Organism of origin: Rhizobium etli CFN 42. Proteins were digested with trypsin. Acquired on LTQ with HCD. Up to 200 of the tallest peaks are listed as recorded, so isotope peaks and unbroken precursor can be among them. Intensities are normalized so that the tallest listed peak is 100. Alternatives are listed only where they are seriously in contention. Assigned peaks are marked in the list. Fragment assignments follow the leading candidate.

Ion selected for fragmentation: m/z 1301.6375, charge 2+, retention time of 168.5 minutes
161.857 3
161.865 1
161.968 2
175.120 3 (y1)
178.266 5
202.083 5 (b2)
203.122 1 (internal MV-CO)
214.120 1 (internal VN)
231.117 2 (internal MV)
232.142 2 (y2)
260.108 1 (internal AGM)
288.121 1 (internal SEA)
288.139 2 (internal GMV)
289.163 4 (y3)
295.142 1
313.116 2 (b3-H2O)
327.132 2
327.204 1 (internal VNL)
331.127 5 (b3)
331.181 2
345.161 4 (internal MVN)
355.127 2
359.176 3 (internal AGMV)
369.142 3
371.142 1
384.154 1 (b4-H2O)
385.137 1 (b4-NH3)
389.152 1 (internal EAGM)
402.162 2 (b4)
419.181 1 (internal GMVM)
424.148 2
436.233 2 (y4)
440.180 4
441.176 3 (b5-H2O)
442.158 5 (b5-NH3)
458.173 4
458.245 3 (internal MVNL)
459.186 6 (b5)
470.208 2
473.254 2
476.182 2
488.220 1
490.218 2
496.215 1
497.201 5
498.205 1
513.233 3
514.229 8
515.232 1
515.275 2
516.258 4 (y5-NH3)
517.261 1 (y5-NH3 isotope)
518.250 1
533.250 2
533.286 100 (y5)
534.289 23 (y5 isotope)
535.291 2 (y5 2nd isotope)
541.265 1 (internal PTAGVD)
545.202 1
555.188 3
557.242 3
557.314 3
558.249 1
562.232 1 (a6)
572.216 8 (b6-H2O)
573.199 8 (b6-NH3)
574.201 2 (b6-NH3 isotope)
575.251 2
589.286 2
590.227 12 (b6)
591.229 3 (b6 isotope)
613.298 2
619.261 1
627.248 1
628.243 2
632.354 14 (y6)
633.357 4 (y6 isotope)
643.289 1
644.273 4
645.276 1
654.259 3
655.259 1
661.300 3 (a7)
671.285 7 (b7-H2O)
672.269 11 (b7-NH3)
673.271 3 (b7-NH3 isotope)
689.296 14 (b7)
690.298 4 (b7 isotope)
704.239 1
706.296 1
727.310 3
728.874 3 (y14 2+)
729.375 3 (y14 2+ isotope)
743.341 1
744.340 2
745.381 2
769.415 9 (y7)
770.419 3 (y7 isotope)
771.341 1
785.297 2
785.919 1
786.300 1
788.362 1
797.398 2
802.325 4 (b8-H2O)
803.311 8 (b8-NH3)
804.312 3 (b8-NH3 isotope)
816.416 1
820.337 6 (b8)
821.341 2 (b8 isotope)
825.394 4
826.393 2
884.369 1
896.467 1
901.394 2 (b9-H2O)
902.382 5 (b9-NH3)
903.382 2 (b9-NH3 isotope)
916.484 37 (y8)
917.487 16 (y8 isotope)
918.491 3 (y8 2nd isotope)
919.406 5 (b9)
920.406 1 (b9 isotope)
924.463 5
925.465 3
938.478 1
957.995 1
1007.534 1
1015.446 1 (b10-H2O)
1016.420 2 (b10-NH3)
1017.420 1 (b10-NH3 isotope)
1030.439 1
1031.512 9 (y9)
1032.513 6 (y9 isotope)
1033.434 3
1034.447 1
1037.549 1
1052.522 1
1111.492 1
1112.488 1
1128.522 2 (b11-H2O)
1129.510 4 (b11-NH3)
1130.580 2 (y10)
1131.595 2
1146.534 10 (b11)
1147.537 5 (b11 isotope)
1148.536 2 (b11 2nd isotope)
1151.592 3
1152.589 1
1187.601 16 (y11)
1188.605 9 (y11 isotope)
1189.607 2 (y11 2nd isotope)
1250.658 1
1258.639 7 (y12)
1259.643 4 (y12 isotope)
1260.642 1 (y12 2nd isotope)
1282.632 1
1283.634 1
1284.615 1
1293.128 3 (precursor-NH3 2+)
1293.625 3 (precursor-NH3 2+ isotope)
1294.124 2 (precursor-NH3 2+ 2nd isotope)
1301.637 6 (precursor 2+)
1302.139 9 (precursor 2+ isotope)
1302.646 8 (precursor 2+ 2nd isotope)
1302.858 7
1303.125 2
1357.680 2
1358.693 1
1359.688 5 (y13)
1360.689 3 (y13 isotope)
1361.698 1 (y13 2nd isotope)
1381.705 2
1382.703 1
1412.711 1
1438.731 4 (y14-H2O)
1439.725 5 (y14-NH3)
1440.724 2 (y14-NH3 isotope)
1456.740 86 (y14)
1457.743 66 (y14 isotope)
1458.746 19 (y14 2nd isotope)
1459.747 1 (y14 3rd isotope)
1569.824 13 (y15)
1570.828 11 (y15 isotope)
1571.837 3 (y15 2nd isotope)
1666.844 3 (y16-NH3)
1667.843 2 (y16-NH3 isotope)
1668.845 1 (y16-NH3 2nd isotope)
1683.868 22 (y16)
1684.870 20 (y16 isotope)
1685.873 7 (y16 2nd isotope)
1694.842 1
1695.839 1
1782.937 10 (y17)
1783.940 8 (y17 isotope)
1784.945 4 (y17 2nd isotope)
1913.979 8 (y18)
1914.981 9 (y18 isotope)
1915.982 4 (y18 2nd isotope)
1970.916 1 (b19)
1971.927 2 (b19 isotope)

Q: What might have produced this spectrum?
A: NSEAGMVMVNLPTAGVDFHVPFGGR, almost certain, 99%